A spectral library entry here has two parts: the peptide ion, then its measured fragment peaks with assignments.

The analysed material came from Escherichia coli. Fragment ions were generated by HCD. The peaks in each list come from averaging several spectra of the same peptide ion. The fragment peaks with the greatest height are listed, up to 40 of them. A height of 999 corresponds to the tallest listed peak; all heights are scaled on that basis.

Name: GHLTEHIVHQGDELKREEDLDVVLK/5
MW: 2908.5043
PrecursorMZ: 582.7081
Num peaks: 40
260.197 739 y2
308.172 464 b3
338.164 545 b6^2+
359.266 226 y3
394.706 224 b7^2+
458.323 471
530.776 508
538.260 274 b5
573.365 232 y5
575.902 246
579.306 235 precursor-17^5+
586.368 537
587.361 341
613.802 373
614.053 440
623.662 281
647.330 241
651.344 273
651.592 256
672.384 333 y11^2+
675.020 566 y17^3+
675.341 850
679.615 412
679.864 536
685.437 604
708.043 342 y18^3+
753.372 233
812.396 235
818.068 999 b21^3+
832.897 244
848.501 603
849.492 498
851.092 331 b22^3+
879.467 464 y15^2+
887.473 330 b8
943.499 271 y16^2+
1006.571 482
1007.560 476
1129.557 238
1226.602 221 b21^2+
Reliability: very high, 99%